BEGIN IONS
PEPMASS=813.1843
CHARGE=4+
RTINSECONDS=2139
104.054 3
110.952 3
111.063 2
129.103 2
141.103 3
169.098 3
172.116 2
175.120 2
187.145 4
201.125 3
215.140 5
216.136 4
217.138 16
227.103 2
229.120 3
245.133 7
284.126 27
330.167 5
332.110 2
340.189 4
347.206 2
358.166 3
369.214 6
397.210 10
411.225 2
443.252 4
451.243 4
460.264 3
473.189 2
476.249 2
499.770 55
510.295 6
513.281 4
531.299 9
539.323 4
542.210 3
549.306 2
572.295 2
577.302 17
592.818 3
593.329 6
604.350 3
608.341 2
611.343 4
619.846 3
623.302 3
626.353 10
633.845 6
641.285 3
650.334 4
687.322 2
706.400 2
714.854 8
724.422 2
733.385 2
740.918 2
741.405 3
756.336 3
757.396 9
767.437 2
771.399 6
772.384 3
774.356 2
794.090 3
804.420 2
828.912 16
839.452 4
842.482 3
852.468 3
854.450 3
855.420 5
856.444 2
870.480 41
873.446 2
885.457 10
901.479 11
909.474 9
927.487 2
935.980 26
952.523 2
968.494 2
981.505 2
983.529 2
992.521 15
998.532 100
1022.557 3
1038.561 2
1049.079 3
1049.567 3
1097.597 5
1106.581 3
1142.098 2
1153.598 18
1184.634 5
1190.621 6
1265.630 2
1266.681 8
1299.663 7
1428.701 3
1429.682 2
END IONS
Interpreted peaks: 175.120 -> y1 +R, 347.206 -> y3 +TA, 476.249 -> y4 +E, 604.350 -> y5 +K, 733.385 -> y6 +E, 804.420 -> y7 +A, 901.479 -> y8 +P, 451.243 -> y8++, 998.532 -> y9 +P, 499.770 -> y9++, 1097.597 -> y10 +V, 549.306 -> y10++, 1184.634 -> y11 +S, 592.818 -> y11++, 1299.663 -> y12 +D, 650.334 -> y12++, 1428.701 -> y13 +E, 714.854 -> y13++, 771.399 -> y14++ +L, 828.912 -> y15++ +D, 885.457 -> y16++ +L, 935.980 -> y17++ +T, 992.521 -> y18++ +I, 1106.581 -> y20++ +DI, 1142.098 -> y21++ +A, 1190.621 -> y22++ +P, 794.090 -> y22+++, 245.133 -> b2 +MI, 460.264 -> b4 +SK, 531.299 -> b5 +A, 757.396 -> b7 +PE, 870.480 -> b8 +I, 1038.561 -> b10 +PA, 1153.598 -> b11 +D, 577.302 -> b11++, 1266.681 -> b12 +I, 633.845 -> b12++, 740.918 -> b14++ +IT, 981.505 -> y9-NH3, 852.468 -> b8-H2O, 217.138 -> a2, 842.482 -> a8, 141.103 -> int. AP-CO, 169.098 -> int. AP, 187.145 -> int. IT-CO, 201.125 -> int. IS, 215.140 -> int. IT, 216.136 -> int. SK, 227.103 -> int. PE, 229.120 -> int. DI, 284.126 -> int. PAD, 330.167 -> int. TLD, 332.110 -> int. EDS, 340.189 -> int. PEI, 358.166 -> int. DLE, 397.210 -> int. IPAD, 411.225 -> int. APEI, 443.252 -> int. DIIT, 473.189 -> int. DLED, 510.295 -> int. PADII, 611.343 -> int. PADIIT, 623.302 -> int. PEIPAD, 104.054 -> imm M
Sequence: MISKAPEIPADIITLDLEDSVPPAEKETAR
Confidence: very high, 99%
Modifications: none | Calculated mass: 3248.6850 Da | Precursor error: +7.1 ppm | Explained intensity: 83% | Cleavages seen: 25 of 29 | From protein: Citrate lyase beta subunit-like (DEACI_2824, A0A8S0XZ75) | Position in protein: 17-46 | Precursor neutral mass: 3248.708 Da | Order taken from the database: M1-I2, S3-K4, P6-E7, T28-A29

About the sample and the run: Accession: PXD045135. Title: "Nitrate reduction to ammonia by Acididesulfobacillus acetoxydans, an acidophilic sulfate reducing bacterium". The biological source of the sample is Acididesulfobacillus acetoxydans. The sample: strain: DSM 29876; material: cells; medium: anoxic basal medium with glycerol and yeast extract; time: mid-exponential phase; treatment: sulfate as electron acceptor (20 mM sulfate). Protein digestion was performed with trypsin. Measured on Orbitrap Exploris 480 (HCD).